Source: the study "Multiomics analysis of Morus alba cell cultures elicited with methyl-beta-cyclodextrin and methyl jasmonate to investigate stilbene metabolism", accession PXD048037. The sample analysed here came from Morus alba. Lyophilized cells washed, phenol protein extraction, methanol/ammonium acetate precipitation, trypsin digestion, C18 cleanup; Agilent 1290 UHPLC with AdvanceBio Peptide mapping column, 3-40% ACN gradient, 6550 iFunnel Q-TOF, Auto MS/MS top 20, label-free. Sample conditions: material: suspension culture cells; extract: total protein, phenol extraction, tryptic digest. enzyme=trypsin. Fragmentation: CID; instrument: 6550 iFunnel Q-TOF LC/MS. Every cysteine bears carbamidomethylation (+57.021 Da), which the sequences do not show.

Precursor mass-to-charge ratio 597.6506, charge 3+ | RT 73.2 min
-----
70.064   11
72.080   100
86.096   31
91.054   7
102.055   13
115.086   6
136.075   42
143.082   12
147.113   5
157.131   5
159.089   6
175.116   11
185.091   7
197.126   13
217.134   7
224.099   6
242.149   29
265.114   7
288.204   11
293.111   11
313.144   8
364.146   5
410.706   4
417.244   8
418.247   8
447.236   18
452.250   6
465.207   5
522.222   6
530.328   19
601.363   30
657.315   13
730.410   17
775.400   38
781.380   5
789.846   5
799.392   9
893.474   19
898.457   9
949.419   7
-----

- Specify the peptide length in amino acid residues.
  18 amino acid residues.

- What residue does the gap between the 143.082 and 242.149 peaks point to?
  The gap amounts to 99.067; the matching residue is valine (V) at residue mass 99.068.

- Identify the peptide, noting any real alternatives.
  AAVPSGASTGVYEALELR
Est. probability: 0.99

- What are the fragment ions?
  imm(V) at 72.080 | imm(Y) at 136.075 | y15++ at 775.400 | imm(L/I) at 86.096 | y5+ at 601.363 | b3+ at 242.149 | y4+ at 530.328 | y7+ at 893.474 | y7++ at 447.236 | y6+ at 730.410 | int(VP) at 197.126 | imm(E) at 102.055 | b2+ at 143.082 | imm(P) at 70.064 | int(YE) at 293.111 | y2+ at 288.204 | y1+ at 175.116 | b10+ at 799.392 | b11+ at 898.457 | y3+ at 417.244 | int(PS) at 185.091 | a2+ at 115.086 | b10-H2O+ at 781.380

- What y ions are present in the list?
  y1, y2, y3, y4, y5, y6, y7 and y15.

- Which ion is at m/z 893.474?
  The m/z 893.474 peak is y7+, meaning the last 7 residues (YEALELR), charge 1+.

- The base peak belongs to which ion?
  m/z 72.080 = imm(V); the immonium ion of valine.